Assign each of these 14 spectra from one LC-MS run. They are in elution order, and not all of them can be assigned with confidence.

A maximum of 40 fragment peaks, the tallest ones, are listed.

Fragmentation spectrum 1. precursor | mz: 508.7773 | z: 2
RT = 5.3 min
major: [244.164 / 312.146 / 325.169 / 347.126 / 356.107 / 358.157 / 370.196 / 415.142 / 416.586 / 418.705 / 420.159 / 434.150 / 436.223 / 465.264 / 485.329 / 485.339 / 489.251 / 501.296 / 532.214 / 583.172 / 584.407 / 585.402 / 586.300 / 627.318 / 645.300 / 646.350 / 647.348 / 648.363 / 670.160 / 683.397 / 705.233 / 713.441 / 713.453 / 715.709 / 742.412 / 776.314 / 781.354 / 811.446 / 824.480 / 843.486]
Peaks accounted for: 244.164 is y2, 485.339 is y4, 584.407 is y5, 713.453 is y6, 465.264 is y8^2, 532.214 is b5, 645.300 is b6, 824.480 is y7-H2O, 415.142 is b4-H2O, 358.157 is int(EEV)
Top candidate: SSEEVIKPK
Estimated confidence: 99%
Other possibilities: none
Modified residues: none; Chemical formula: C44H77N11O16; Share of listed intensity explained: 29%

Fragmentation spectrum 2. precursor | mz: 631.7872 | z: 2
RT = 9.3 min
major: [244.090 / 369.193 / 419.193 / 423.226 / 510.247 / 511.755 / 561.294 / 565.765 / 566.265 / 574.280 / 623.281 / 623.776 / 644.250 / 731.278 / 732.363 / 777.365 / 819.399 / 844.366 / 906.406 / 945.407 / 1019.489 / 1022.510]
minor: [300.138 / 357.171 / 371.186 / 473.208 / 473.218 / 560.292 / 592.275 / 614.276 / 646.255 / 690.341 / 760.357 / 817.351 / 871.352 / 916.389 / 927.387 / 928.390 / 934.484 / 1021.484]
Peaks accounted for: 561.294 is y4, 690.341 is y5, 777.365 is y6, 906.406 is y7, 1019.489 is y8, 510.247 is y8^2, 574.280 is y9^2, 244.090 is b2, 357.171 is b3, 565.765 is y9-NH3^2, 623.281 is precursor-NH3^2, 371.186 is int(QLE), 566.265 is y9-NH3^2+i
Top candidate: DQLESEKEER
Estimated confidence: 99%
Other possibilities: none
Modified residues: none; Chemical formula: C50H83N15O23; Share of listed intensity explained: 42%

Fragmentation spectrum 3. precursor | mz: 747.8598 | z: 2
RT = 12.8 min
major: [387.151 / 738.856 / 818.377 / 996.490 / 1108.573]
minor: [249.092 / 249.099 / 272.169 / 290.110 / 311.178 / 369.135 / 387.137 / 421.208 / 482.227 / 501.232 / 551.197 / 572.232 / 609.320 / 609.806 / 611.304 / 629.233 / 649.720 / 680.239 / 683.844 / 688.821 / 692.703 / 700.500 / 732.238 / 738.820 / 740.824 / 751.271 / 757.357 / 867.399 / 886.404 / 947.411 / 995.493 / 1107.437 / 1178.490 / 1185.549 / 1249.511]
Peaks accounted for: 609.320 is y5, 867.399 is y7, 995.493 is y8, 1108.573 is y9, 757.357 is b6, 886.404 is b7, 1185.549 is b10, 421.208 is y3-H2O, 369.135 is b3-H2O, 738.856 is precursor-H2O^2
Top candidate: EEQLKEEGIEYK
Estimated confidence: 90%
Other possibilities: none
Modified residues: none; Chemical formula: C65H103N15O25; Share of listed intensity explained: 42%

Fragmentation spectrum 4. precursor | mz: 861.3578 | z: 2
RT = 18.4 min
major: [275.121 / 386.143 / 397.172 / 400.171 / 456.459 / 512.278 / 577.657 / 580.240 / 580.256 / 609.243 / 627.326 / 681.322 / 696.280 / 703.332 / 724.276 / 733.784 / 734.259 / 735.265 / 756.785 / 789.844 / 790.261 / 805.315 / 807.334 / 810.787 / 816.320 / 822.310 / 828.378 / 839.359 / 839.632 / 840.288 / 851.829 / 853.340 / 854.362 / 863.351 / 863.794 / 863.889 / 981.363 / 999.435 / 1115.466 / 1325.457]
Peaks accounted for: 512.278 is y4, 828.378 is y7, 999.435 is y9, 981.363 is b9, 1325.457 is b12
Top candidate: LC[+57.0215]GNYDGNSDNDHLK
Estimated confidence: 65%
Other possibilities: none

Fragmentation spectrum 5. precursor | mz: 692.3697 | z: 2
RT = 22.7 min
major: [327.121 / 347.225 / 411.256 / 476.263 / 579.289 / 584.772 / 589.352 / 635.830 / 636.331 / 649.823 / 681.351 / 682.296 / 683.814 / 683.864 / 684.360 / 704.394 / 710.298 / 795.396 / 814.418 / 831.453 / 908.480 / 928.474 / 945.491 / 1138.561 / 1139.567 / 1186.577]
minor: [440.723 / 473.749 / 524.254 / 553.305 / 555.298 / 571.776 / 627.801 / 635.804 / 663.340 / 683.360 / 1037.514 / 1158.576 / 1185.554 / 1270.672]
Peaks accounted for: 347.225 is y3, 476.263 is y4, 589.352 is y5, 831.453 is y7, 945.491 is y8, 579.289 is y10^2, 1270.672 is y11, 635.830 is y11^2, 553.305 is b5, 681.351 is b6, 795.396 is b7, 908.480 is b8, 1037.514 is b9, 1138.561 is b10, 814.418 is y7-NH3, 928.474 is y8-NH3, 1139.567 is y10-H2O, 663.340 is b6-H2O, 683.360 is precursor-H2O^2, 683.864 is precursor-NH3^2, 636.331 is y11^2+i, 684.360 is precursor-NH3^2+i
Top candidate: LLT[-18.0106]ENQNLETVK
Estimated confidence: 60%
Other possibilities: LLTE[-18.0106]NQNLETVK (prob. 25%)
Localization is not certain.

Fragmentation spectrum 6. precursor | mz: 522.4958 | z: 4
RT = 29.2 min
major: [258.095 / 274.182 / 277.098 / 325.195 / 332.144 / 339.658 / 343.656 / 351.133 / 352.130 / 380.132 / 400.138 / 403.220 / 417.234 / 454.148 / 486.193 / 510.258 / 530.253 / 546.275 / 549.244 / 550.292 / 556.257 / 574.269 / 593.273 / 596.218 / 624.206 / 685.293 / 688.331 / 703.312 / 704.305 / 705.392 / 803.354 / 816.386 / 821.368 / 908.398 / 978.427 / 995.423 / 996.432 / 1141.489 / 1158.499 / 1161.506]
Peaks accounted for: 274.182 is y2, 403.220 is y3, 550.292 is y4, 821.368 is y7, 908.398 is y8, 995.423 is y9, 1158.499 is y10, 816.386 is b7, 688.331 is y6-H2O, 803.354 is y7-H2O, 978.427 is y17-H2O^2, 332.144 is int(GHH)
Top candidate: LEELGHHIYSSDSS[-18.0106]FEVR
Estimated confidence: 15%
Other possibilities: LEELGHHIYSSDS[-18.0106]SFEVR (prob. 15%); LEELGHHIYSSD[-18.0106]SSFEVR (prob. 5%)
Localization is not certain.

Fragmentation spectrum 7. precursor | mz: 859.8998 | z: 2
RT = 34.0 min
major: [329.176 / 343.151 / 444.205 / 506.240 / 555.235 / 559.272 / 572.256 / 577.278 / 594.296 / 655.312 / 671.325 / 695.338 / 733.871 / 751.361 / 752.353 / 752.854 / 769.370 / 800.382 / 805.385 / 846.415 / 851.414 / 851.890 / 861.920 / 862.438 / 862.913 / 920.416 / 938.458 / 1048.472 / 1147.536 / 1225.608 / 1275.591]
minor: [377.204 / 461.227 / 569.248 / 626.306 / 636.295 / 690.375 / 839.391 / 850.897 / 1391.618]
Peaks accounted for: 377.204 is y3, 506.240 is y4, 577.278 is y5, 805.385 is y7, 920.416 is y8, 1048.472 is y9, 1147.536 is y10, 1275.591 is y11, 752.353 is y13^2, 329.176 is b3, 444.205 is b4, 572.256 is b5, 671.325 is b6, 559.272 is y5-H2O, 555.235 is b5-NH3, 850.897 is precursor-H2O^2, 752.854 is y13^2+i
Top candidate: SQLN[+0.9840]QVQDDLAETEK
Estimated confidence: 85%
Other possibilities: SQ[+0.9840]LNQVQDDLAETEK (prob. 10%)
Localization is not certain.
Modified residues: deamidation on N4; Chemical formula: C70H115N19O31; Share of listed intensity explained: 55%

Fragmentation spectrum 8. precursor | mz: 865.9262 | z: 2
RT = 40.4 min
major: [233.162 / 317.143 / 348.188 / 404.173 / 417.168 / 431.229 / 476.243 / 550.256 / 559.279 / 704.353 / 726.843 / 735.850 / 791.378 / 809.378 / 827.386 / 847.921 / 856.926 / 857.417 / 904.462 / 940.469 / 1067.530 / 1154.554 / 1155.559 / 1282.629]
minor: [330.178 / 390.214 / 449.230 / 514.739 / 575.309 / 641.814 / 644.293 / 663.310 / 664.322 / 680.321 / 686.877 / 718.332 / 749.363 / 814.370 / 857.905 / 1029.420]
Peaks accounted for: 476.243 is y5, 575.309 is y6, 704.353 is y7, 791.378 is y8, 904.462 is y9, 1067.530 is y10, 1154.554 is y11, 1282.629 is y12, 641.814 is y12^2, 735.850 is y14^2, 348.188 is b3, 449.230 is b4, 664.322 is b6, 827.386 is b7, 940.469 is b8, 726.843 is y14-H2O^2, 330.178 is b3-H2O, 431.229 is b4-H2O, 559.279 is b5-H2O, 809.378 is b7-H2O, 233.162 is a2, 856.926 is precursor-H2O^2, 857.417 is precursor-NH3^2, 317.143 is int(STQ), 404.173 is int(STQS), 1155.559 is y11+i
Top candidate: FISTQSYLSEVSGGQK
Estimated confidence: 99%
Other possibilities: none
Modified residues: none; Chemical formula: C76H119N19O27; Share of listed intensity explained: 77%

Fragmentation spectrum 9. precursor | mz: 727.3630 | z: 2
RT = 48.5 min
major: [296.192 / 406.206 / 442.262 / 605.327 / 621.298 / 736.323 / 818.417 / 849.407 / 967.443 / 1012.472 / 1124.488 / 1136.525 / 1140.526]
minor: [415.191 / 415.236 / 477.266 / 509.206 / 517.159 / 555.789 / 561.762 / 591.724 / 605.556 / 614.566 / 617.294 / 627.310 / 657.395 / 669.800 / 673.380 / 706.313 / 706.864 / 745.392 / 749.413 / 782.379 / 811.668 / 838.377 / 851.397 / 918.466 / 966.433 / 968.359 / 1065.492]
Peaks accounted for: 621.298 is y5, 736.323 is y6, 849.407 is y7, 1012.472 is y8, 1140.526 is y9, 627.310 is y10^2, 442.262 is b4, 605.327 is b5, 561.762 is y9-H2O^2, 296.192 is b3-H2O
Top candidate: LSLQYLDLSC[+57.0215]NK
Estimated confidence: 99%
Other possibilities: none
Modified residues: carbamidomethylation on C10; Chemical formula: C63H104N16O21S; Share of listed intensity explained: 51%

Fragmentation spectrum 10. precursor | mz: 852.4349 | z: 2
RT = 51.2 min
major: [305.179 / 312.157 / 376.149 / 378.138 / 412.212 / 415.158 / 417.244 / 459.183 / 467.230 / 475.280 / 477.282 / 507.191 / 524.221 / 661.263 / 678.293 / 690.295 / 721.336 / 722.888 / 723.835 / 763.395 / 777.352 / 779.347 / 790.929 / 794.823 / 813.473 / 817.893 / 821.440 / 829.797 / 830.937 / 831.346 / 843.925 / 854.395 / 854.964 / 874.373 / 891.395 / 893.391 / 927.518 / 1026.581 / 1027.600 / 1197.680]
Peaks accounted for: 305.179 is y3, 475.280 is y5, 813.473 is y8, 927.518 is y9, 1026.581 is y10, 1197.680 is y11, 376.149 is b3, 507.191 is b4, 678.293 is b5, 777.352 is b6, 891.395 is b7, 661.263 is b5-NH3, 874.373 is b7-NH3, 843.925 is precursor-NH3^2
Top candidate: M[+15.9949]LDMK[+43.0058]VNPIQGLASK
Estimated confidence: 85%
Other possibilities: MLDM[+15.9949]K[+43.0058]VNPIQGLASK (prob. 5%)
Localization is not certain.
Modified residues: oxidation on M1 and carbamylation on K5; Chemical formula: C72H126N20O23S2; Share of listed intensity explained: 48%

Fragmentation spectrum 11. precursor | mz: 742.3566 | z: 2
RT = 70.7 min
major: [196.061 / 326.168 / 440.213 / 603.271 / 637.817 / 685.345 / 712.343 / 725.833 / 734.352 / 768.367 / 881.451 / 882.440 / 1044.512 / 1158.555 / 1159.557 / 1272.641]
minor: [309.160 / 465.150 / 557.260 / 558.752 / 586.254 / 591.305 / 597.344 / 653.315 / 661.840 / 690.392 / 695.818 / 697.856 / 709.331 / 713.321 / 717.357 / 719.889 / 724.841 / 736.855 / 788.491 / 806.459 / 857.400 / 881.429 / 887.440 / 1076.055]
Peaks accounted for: 768.367 is y6, 881.451 is y7, 1044.512 is y8, 1158.555 is y9, 326.168 is b3, 440.213 is b4, 603.271 is b5, 586.254 is b5-NH3
Top candidate: DPINYLGEYLMR
Estimated confidence: 85%
Other possibilities: none
Modified residues: none; Chemical formula: C67H102N16O20S; Share of listed intensity explained: 40%

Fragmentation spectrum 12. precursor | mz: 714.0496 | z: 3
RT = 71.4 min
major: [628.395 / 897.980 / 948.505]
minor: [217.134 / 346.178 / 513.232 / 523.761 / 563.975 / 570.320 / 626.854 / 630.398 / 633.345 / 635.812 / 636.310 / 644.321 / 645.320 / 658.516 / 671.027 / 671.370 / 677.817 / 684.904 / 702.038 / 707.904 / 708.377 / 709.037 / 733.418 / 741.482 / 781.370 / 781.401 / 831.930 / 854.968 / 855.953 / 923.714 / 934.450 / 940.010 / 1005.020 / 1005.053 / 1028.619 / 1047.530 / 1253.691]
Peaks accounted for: 628.395 is y6, 741.482 is y7, 1028.619 is y9, 626.854 is y11^2, 897.980 is y16^2, 948.505 is y17^2, 1005.053 is y18^2, 346.178 is b3, 940.010 is y17-NH3^2, 217.134 is a2, 708.377 is precursor-NH3^3
Top candidate: MITSQDVLHSWTIPTLGLK
Estimated confidence: 90%
Other possibilities: none
Modified residues: none; Chemical formula: C97H158N24O28S; Share of listed intensity explained: 60%

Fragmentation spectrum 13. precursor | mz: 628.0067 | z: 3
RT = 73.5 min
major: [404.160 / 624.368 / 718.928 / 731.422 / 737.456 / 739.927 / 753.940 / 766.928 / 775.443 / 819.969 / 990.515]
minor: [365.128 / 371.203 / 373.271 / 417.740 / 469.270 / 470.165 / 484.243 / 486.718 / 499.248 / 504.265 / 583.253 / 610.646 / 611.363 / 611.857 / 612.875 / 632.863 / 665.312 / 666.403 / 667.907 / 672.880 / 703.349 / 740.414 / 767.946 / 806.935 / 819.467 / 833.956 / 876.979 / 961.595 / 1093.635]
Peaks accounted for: 373.271 is y3, 624.368 is y5, 737.456 is y6, 632.863 is y10^2, 739.927 is y12^2, 775.443 is y13^2, 731.422 is y12-NH3^2, 766.928 is y13-NH3^2
Top candidate: SNMATLK[+43.0058]DQLIHNLLK
Estimated confidence: 35%
Other possibilities: none

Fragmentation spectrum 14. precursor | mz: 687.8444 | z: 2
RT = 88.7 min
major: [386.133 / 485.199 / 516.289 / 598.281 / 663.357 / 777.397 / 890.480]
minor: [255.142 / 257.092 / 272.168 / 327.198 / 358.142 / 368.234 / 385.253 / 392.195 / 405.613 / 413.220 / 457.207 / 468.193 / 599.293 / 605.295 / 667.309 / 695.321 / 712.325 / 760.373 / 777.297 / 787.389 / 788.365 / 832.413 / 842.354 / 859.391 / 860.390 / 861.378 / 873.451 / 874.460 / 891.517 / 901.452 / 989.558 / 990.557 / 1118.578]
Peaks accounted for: 272.168 is y2, 385.253 is y3, 516.289 is y4, 663.357 is y5, 777.397 is y6, 890.480 is y7, 257.092 is b2, 386.133 is b3, 485.199 is b4, 598.281 is b5, 712.325 is b6, 859.391 is b7, 255.142 is y2-NH3, 760.373 is y6-NH3, 873.451 is y7-NH3, 358.142 is a3, 457.207 is a4, 327.198 is int(VLN), 392.195 is int(FML)
Top candidate: C[+39.9949]LEVLNFMLPR
Estimated confidence: 75%
Other possibilities: none

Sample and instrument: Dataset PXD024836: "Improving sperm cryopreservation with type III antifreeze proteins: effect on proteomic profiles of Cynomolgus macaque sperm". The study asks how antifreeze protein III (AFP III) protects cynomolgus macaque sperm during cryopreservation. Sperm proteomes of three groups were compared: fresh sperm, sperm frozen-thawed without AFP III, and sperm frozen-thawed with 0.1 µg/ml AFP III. The sample: organism: Macaca fascicularis; material: sperm. Proteolytic enzyme: trypsin. For these measurements the instrument was timsTOF Pro.